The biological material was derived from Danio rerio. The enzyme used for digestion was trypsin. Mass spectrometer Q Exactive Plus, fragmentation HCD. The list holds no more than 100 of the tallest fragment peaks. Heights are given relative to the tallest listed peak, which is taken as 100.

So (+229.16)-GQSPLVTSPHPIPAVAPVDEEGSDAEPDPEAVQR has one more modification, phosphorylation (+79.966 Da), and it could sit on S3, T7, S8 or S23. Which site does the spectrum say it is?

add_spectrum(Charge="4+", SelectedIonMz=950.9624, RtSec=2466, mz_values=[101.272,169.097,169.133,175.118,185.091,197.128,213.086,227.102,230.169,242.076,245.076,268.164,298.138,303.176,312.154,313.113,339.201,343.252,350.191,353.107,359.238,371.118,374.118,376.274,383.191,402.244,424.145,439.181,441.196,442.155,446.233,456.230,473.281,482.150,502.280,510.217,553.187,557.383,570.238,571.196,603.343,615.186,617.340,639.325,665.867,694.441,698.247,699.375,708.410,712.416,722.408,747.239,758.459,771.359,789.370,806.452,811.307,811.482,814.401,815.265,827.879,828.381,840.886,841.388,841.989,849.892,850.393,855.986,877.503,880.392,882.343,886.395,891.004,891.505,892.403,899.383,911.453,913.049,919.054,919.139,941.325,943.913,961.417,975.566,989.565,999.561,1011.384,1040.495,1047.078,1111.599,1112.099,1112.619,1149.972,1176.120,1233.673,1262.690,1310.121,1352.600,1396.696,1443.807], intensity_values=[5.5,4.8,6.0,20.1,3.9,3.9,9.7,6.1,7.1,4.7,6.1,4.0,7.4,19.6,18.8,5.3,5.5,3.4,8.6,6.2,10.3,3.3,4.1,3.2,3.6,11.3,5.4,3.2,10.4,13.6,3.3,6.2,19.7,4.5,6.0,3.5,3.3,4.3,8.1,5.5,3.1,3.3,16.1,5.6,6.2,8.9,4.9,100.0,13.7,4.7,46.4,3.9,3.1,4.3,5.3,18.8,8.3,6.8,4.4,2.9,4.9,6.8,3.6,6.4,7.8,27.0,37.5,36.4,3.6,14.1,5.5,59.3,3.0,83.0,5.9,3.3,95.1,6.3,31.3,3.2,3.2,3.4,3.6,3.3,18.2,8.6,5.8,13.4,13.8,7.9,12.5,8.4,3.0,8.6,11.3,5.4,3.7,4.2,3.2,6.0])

Placement on S23 fits b12^2 at 722.408, b15^2 at 855.986 and b16^2 at 891.505; placement on S8 does not. b12^2 at 722.408, b15^2 at 855.986 and b16^2 at 891.505 will fit S23 but will not fit T7. Take b12^2 at 722.408, b15^2 at 855.986 and b16^2 at 891.505: this evidence fits S23 and not S3. It is on S23, making the peptide (+229.16)-GQSPLVTSPHPIPAVAPVDEEGS(+79.97)DAEPDPEAVQR.

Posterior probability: 0.99
Peak annotations: 169.097 -> PA internal, 169.133 -> PV-28 internal, 175.118 -> y1, 185.091 -> SP internal, 197.128 -> PV internal, 213.086 -> PD internal, 227.102 -> EP internal, 230.169 -> whole tag, 245.076 -> DE internal, 268.164 -> PAV internal, 298.138 -> AEP internal, 303.176 -> y2, 312.154 -> PVD internal, 339.201 -> PAVA internal, 350.191 -> y6^2, 374.118 -> DEE internal, 383.191 -> APVD internal, 402.244 -> y3, 439.181 -> EPDP internal, 441.196 -> PVDE internal, 456.230 -> y8^2, 473.281 -> y4, 502.280 -> b3, 510.217 -> PDPEA internal, 570.238 -> PVDEE internal, 617.340 -> b10^2, 665.867 -> b11^2, 699.375 -> y6, 712.416 -> b5, 722.408 -> b12^2, 806.452 -> b14^2, 811.482 -> b6, 814.401 -> y7, 855.986 -> b15^2, 891.505 -> b16^2, 911.453 -> y8, 961.417 -> y18-98^2, 989.565 -> b18^2, 999.561 -> b8, 1040.495 -> y9, 1047.078 -> b19^2, 1111.599 -> b20^2, 1112.099 -> b20^2 isotope, 1176.120 -> b21^2, 1233.673 -> b10, 1352.600 -> y13-98, 1396.696 -> b26-98^2, 1443.807 -> b12